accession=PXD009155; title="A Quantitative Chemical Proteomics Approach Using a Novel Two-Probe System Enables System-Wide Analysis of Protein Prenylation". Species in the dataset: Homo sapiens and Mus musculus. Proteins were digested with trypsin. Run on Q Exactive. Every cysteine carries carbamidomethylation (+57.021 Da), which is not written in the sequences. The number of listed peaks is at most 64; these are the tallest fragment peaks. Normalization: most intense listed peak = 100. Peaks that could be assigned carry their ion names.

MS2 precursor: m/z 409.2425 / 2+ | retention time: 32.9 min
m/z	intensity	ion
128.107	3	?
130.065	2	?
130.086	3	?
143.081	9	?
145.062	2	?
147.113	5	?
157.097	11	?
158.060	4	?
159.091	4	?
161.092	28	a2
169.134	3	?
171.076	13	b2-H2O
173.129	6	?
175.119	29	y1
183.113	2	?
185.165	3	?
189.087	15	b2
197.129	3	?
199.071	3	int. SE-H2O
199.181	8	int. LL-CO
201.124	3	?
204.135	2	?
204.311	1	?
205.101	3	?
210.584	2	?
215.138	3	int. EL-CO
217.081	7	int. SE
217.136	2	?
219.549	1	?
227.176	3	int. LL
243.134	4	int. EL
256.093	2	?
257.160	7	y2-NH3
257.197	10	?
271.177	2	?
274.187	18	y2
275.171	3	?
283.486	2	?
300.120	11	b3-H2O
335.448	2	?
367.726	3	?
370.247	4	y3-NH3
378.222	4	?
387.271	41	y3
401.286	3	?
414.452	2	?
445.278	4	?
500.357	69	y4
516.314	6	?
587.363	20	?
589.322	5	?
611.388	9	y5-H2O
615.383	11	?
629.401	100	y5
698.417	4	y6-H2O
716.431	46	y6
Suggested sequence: TSELLVR
Reliability: 99%
Mods: none; Elemental formula: C35H64N10O12; Mass error: -0.1 ppm; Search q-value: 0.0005; Order not fixed by the main ion series: none